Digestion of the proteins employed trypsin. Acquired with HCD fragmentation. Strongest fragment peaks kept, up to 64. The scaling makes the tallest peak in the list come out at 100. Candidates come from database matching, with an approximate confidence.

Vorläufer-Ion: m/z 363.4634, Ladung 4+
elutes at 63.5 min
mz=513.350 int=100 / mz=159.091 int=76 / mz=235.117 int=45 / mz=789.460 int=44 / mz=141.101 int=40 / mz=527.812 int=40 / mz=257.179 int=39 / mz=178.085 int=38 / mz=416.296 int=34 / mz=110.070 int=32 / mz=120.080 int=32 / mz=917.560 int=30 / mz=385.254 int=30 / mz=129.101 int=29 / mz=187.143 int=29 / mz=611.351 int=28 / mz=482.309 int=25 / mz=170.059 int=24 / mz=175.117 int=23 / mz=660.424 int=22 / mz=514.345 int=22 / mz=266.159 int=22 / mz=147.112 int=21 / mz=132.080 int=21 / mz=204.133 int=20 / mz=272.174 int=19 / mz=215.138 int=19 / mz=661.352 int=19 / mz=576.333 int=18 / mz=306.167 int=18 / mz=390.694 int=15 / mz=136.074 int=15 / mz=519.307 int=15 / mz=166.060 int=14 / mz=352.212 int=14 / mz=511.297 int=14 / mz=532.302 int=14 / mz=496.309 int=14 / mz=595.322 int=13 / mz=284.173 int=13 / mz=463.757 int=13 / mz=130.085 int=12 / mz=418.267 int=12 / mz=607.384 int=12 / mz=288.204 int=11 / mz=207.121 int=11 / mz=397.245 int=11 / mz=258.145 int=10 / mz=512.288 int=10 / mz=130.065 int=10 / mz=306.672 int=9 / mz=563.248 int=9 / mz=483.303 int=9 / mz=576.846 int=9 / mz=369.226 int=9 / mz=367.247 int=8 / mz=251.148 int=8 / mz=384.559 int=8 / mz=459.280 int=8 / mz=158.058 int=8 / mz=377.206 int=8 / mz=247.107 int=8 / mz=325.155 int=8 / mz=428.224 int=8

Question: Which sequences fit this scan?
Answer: IWPHKEFPLRK (prob. 99%)

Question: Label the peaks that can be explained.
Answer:
147.112: y(1)
416.296: y(3)
513.350: y(4)
257.179: y(4)(2+)
660.424: y(5)
789.460: y(6)
917.560: y(7)
459.280: y(7)(2+)
527.812: y(8)(2+)
352.212: y(8)(3+)
576.333: y(9)(2+)
384.559: y(9)(3+)
129.101: y(1)-18
130.085: y(1)-17
519.307: y(8)-17(2+)
272.174: a(2)
369.226: a(3)
235.117: internal-PH
258.145: internal-KE
266.159: internal-HK
367.247: internal-PLR
110.070: imm H
120.080: imm F
159.091: imm W

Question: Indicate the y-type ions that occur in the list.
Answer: y1, y3, y4, y5, y6, y7, y8 and y9.

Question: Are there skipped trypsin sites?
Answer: n = 2; after K5 and R10.